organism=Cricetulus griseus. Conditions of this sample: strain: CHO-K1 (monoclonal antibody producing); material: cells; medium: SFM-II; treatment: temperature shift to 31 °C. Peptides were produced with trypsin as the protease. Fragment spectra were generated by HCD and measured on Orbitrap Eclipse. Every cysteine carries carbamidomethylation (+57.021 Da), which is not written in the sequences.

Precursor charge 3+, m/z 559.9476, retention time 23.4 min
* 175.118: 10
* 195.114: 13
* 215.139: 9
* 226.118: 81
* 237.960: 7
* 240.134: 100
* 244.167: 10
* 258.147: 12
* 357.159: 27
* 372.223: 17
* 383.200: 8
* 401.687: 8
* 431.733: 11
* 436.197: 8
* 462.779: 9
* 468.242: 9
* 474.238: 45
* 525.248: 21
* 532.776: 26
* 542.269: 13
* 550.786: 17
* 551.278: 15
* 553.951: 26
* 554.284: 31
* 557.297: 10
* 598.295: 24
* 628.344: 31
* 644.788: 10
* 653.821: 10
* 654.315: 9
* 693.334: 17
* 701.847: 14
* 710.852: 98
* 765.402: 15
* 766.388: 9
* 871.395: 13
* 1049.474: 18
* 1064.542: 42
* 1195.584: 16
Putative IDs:
1) EKPQMPTTHAGQPQK, 99%
Modified residues: none; Monoisotopic mass: 1676.8304 Da; Mass error: -5.6 ppm; Matched intensity: 76%; Bond coverage: 7 of 14; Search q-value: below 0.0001; Measured neutral mass: 1676.821 Da; Order taken from the database: E1-K2, P3-Q4, P6-T8, G11-Q12, P13-K15
Ion assignments:
226.12 int PQ
240.13 b(2)-H2O
258.15 b(2)
357.16 int PQM
372.22 y(3)
383.20 y(7)++
474.24 y(13)+++
532.78 y(10)++
553.95 prec-H2O+++
554.28 prec-NH3+++
557.30 y(5)
598.30 y(11)++
628.34 y(6)
653.82 b(12)++
693.33 b(6)-H2O
701.85 y(13)-H2O++
710.85 y(13)++
765.40 y(7)
766.39 y(14)-NH3++
1064.54 y(10)
1195.58 y(11)